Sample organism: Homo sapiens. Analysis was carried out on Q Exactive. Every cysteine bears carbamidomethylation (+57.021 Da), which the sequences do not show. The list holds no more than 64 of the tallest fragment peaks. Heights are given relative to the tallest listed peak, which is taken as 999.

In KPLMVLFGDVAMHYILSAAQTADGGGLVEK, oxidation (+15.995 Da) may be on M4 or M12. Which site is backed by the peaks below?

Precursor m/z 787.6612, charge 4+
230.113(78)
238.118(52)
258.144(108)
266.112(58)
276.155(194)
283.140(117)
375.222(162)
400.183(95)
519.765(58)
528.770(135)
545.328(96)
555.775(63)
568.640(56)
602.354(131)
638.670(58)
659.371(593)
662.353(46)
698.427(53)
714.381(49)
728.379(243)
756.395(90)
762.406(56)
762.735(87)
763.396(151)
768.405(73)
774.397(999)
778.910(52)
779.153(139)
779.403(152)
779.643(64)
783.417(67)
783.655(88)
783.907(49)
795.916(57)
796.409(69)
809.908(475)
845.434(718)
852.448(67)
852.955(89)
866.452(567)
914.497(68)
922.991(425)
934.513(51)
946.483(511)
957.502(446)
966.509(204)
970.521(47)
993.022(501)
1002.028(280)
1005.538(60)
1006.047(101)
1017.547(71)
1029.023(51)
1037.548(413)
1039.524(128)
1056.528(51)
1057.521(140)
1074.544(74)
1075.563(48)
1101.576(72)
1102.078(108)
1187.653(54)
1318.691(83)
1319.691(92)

KPLM[Oxidation]VLFGDVAMHYILSAAQTADGGGLVEK, modified at M4. The observation of b6+ at 698.427 and b9+ at 1017.547 is consistent with M4 and inconsistent with M12.

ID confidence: near certain, 99%
Peak assignments:
y8+	774.397
y9+	845.434
y7+	659.371
b15++	866.452
y10+	946.483
b18-H2O++	993.022
b14++	809.908
b17-H2O++	957.502
b16++	922.991
b19++	1037.548
b18++	1002.028
b13++	728.379
b17++	966.509
y2+	276.155
y3+	375.222
y11-NH3+	1057.521
y11-H2O++	528.770
y6+	602.354
y2-H2O+	258.144
b20++ 13C	1102.078
y5+	545.328
b12+ 13C	1319.691
y8-H2O+	756.395
b12+	1318.691
QT internal	230.113
y11+	1074.544
b21+++	768.405
b20++	1101.576
b9+	1017.547
b11+	1187.653
b6+	698.427
b19-NH3++	1029.023
y11-H2O+	1056.528
y11+ 13C	1075.563